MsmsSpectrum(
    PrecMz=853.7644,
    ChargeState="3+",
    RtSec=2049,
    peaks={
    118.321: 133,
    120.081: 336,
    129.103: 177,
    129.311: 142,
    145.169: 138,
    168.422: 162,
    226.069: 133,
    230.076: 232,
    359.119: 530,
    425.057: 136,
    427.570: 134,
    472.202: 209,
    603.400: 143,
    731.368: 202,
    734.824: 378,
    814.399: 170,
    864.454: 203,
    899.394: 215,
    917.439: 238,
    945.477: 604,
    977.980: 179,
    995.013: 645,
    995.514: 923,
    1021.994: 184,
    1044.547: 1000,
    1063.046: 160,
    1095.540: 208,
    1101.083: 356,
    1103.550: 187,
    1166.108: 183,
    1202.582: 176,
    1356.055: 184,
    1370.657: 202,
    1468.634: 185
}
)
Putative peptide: DNEIVVYTRVPAGVEWANIEER
Est. probability: 0.90
Chemical formula: C113H175N31O37
Theoretical neutral mass: 2558.2765 Da
Precursor error: -2.0 ppm
Explained intensity: 57%
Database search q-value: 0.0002
Source protein: XRE family transcriptional regulator (CPZ25_005370, A0A4P9C5X8)
Location: 69-90
Peak labels: 230.076 is b2; 359.119 is b3; 472.202 is b4; 731.368 is y6; 917.439 is y7; 945.477 is y16++; 995.013 is y17++; 995.514 is y17++ isotope; 1044.547 is y18++; 1101.083 is y19++; 1202.582 is y10; 1370.657 is y12

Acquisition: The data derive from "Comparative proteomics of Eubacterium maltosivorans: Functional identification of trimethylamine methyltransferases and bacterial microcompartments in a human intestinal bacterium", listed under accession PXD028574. Sample origin: Eubacterium maltosivorans. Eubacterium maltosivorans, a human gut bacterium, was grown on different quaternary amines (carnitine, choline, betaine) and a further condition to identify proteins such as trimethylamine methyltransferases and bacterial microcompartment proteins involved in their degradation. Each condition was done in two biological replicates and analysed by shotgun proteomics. Proteins were digested with trypsin. These are HCD spectra acquired on Orbitrap Exploris 480.